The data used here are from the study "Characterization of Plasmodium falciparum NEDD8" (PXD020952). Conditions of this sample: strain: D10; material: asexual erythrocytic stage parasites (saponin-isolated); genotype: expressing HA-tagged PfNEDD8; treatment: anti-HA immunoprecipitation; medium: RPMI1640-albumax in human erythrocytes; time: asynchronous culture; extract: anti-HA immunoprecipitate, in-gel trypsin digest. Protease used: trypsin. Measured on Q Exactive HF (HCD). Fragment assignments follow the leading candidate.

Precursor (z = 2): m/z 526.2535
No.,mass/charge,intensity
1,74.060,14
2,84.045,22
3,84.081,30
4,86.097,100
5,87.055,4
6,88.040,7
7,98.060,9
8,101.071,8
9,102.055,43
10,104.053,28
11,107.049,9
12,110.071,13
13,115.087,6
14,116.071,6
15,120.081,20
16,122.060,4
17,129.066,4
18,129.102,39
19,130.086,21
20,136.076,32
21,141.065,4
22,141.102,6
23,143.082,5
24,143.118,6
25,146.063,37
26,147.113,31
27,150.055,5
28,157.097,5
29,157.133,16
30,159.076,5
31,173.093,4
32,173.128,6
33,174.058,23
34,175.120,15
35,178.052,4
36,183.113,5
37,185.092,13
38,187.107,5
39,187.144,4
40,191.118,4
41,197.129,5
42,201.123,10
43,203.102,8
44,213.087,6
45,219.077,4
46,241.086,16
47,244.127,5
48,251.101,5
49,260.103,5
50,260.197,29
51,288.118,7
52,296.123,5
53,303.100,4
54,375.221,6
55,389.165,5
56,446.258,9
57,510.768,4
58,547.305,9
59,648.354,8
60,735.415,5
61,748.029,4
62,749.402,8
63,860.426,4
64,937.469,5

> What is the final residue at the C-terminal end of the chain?
Lysine, i.e. K.

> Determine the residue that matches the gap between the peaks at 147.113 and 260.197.
The spacing comes out at 113.084. That corresponds to leucine or isoleucine (L/I), residue mass 113.084.

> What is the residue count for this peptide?
Peptide length = 9 residues.

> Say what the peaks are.
147.113: y1+ +K, 260.197: y2+ +I, 375.221: y3+ +D, 446.258: y4+ +A, 547.305: y5+ +T, 648.354: y6+ +T, 749.402: y7+ +T, 174.058: b1+ +(ac)-M, 303.100: b2+ +E, 129.102: y1-H2O+, 130.086: y1-NH3+, 860.426: y8-H2O+, 146.063: a1+, 288.118: int TAD, 389.165: int TTAD, 74.060: immonium T, 84.045: immonium E-H2O, 84.081: immonium K-NH3, 86.097: immonium L/I, 88.040: immonium D, 102.055: immonium E, 104.053: immonium M

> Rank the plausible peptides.
(ac)-METTTADIK
Confidence: very high

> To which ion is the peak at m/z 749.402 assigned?
The signal at m/z 749.402 is annotated y7+: the last 7 residues (TTTADIK), charge 1+.

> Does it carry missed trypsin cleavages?
No missed sites.